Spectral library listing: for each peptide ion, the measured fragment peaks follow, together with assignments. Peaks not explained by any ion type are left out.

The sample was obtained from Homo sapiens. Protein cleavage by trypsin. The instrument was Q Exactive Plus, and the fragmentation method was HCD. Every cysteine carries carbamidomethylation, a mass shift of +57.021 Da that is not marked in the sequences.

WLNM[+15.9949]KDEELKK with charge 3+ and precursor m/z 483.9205
  102.055, 7% (immonium E)
  129.103, 100% (y1-H2O+)
  130.086, 21% (y1-NH3+)
  147.113, 32% (y1+)
  159.092, 49% (immonium W)
  272.176, 19% (a2+)
  275.208, 9% (y2+)
  388.296, 6% (y3+)
  518.770, 4% (y8++)
  543.794, 7% (y9-CH4SO++)
  567.282, 4% (y9-NH3++)
  575.793, 6% (y9++)
  632.334, 7% (y10++)
  646.384, 5% (y5+)
  761.406, 11% (y6+)
  889.504, 6% (y7+)
Posterior probability: 0.99

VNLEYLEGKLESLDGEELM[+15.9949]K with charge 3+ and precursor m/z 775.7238
  102.055, 21% (immonium E)
  129.102, 41% (y1-H2O+)
  130.087, 12% (y1-NH3+)
  136.076, 18% (immonium Y)
  147.113, 22% (y1+)
  186.124, 24% (a2+)
  197.092, 20% (b2-NH3+)
  214.119, 100% (b2+)
  294.148, 23% (y2+)
  327.202, 15% (b3+)
  343.233, 9% (y3-CH4SO+)
  357.177, 16% (internal NLE)
  406.197, 14% (internal LEY)
  428.252, 9% (internal LEGK)
  658.338, 19% (y6-CH4SO+)
  722.343, 26% (y6+)
  732.864, 15% (y13++)
  773.369, 15% (y7-CH4SO+)
  837.362, 22% (y7+)
  950.466, 9% (y8+)
  973.478, 13% (y9-CH4SO+)
  1037.470, 13% (y9+)
  1104.532, 7% (y19-H2O++)
  1279.604, 11% (y11+)
Posterior probability: 0.99

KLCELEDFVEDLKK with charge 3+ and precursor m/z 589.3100
  102.055, 22% (immonium E)
  120.081, 100% (immonium F)
  129.102, 70% (y1-H2O+)
  130.086, 11% (y1-NH3+)
  147.112, 24% (y1+)
  201.124, 10% (internal VE-CO)
  227.066, 9% (internal ED-H2O)
  229.119, 5% (internal VE)
  242.186, 16% (b2+)
  245.077, 10% (internal ED)
  275.207, 13% (y2+)
  290.080, 9% (internal CE)
  344.144, 12% (internal VED)
  385.185, 5% (b3-NH3+)
  388.291, 10% (y3+)
  403.165, 12% (internal LCE)
  486.253, 5% (internal EDLK)
  503.319, 13% (y4+)
  531.258, 11% (b4+)
  614.353, 6% (y5-H2O+)
  632.363, 37% (y5+)
  644.342, 16% (b5+)
  731.431, 26% (y6+)
  878.491, 10% (y7+)
  888.415, 37% (b7+)
  993.530, 6% (y8+)
  1035.477, 11% (b8+)
Posterior probability: 0.99

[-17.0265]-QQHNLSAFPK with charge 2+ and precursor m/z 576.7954
  101.072, 15% (immonium Q)
  110.072, 69% (immonium H)
  120.081, 64% (immonium F)
  129.103, 90% (y1-H2O+)
  130.087, 40% (y1-NH3+)
  147.113, 64% (y1+)
  226.155, 24% (y2-H2O+)
  244.166, 100% (y2+)
  377.157, 19% (b3+)
  391.239, 12% (y3+)
  457.247, 12% (y8++)
  491.200, 35% (b4+)
  549.306, 12% (y5+)
  604.284, 35% (b5+)
  673.303, 19% (b6-H2O+)
  691.311, 11% (b6+)
  744.343, 33% (b7-H2O+)
  762.352, 18% (b7+)
  776.433, 12% (y7+)
Posterior probability: 0.99